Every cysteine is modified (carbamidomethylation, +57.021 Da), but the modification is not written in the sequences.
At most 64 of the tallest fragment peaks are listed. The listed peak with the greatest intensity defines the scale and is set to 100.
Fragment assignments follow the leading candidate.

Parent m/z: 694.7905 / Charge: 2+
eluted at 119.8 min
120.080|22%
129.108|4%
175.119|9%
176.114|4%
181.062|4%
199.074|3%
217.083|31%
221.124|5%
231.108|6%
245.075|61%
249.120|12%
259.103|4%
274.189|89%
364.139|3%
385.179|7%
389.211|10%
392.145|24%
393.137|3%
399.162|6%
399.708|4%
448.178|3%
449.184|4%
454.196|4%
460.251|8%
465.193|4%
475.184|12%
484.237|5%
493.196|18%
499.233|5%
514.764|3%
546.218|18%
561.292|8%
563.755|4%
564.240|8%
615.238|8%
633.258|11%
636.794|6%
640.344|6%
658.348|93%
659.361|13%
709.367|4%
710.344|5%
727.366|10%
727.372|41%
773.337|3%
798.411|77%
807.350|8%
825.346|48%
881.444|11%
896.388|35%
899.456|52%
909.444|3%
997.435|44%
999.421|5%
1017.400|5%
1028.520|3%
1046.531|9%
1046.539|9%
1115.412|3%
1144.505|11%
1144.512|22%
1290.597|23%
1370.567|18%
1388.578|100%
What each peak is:
| m/z | ion |
|---|---|
| 175.119 | y1 |
| 274.189 | y2 |
| 389.211 | y3 |
| 460.251 | y4 |
| 561.292 | y5 |
| 658.348 | y6 |
| 825.346 | y7 |
| 896.388 | y8 |
| 997.435 | y9 |
| 1144.505 | y10 |
| 245.075 | b2 |
| 392.145 | b3 |
| 493.196 | b4 |
| 564.240 | b5 |
| 1115.412 | b10 |
| 640.344 | y6-H2O |
| 727.372 | y7-H3PO4 |
| 807.350 | y7-H2O |
| 798.411 | y8-H3PO4 |
| 399.708 | y8-H3PO4 2+ |
| 899.456 | y9-H3PO4 |
| 1046.531 | y10-H3PO4 |
| 563.755 | y10-H2O 2+ |
| 475.184 | b4-H2O |
| 546.218 | b5-H2O |
| 633.258 | b6-H3PO4 |
| 1017.400 | b10-H3PO4 |
| 217.083 | a2 |
| 1388.578 | precursor |
| 484.237 | internal-PTADV |
| 120.080 | imm(F) |
Call: DEFTAS(+79.97)PTADVR (prob. 0.99)
Formula: C55H86N15O25P
Theoretical neutral mass: 1387.5657 Da
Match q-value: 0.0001
Neutral mass: 1387.566 Da
Residues whose order the peaks leave open: D1-E2

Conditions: The sample: organism: Physcomitrella patens. The protein sample was treated with trypsin for digestion. The instrument was TripleTOF 5600.